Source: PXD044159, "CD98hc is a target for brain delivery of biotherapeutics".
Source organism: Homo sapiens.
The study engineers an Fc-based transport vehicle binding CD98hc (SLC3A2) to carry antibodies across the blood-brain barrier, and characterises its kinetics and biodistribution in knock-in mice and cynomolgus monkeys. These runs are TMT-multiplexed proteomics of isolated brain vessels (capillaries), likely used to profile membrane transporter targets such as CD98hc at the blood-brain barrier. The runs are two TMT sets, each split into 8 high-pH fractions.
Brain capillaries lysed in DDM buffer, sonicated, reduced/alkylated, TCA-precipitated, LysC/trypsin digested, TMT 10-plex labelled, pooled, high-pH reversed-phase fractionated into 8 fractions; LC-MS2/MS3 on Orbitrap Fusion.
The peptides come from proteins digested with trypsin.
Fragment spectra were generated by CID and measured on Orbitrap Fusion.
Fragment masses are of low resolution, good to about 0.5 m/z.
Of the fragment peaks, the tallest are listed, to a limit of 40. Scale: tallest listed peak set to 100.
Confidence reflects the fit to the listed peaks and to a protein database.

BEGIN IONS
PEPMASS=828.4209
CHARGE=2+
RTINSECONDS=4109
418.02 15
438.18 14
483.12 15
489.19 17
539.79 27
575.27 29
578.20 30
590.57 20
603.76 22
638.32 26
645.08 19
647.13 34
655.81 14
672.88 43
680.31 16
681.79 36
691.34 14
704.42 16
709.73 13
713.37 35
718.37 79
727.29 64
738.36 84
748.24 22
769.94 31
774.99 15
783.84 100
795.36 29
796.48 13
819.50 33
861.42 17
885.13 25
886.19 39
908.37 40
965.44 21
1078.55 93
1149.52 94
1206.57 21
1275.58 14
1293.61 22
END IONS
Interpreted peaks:
m/z 578.20: y6
m/z 691.34: y7 +L
m/z 748.24: y8 +G
m/z 861.42: y9 +L
m/z 438.18: b2 +(tmt)-AH
m/z 680.31: b4 +NQ
m/z 795.36: b5 +D
m/z 908.37: b6 +L
m/z 965.44: b7 +G
m/z 1078.55: b8 +L
m/z 539.79: b8++
m/z 1149.52: b9 +A
m/z 575.27: b9++
m/z 1206.57: b10 +G
m/z 603.76: b10++
m/z 1293.61: b11 +S
m/z 727.29: b12++ +C(cam)
m/z 783.84: b13++ +L
m/z 489.19: y5-H2O
m/z 1275.58: b11-H2O
m/z 819.50: prec-H2O++
m/z 796.48: b5 13C
Proposed peptide: (tmt)-AHNQDLGLAGSC(cam)LA, confident
Modified residues: a TMT 6/10/11-plex tag on the N-terminus and carbamidomethylation on C12
Theoretical neutral mass: 1654.8300 Da
Matched intensity: 57%
Source protein: Collagen alpha-2(IV) chain (COL4A2, P08572)
Location: 1526-1539
Specificity: one end was not made by the enzyme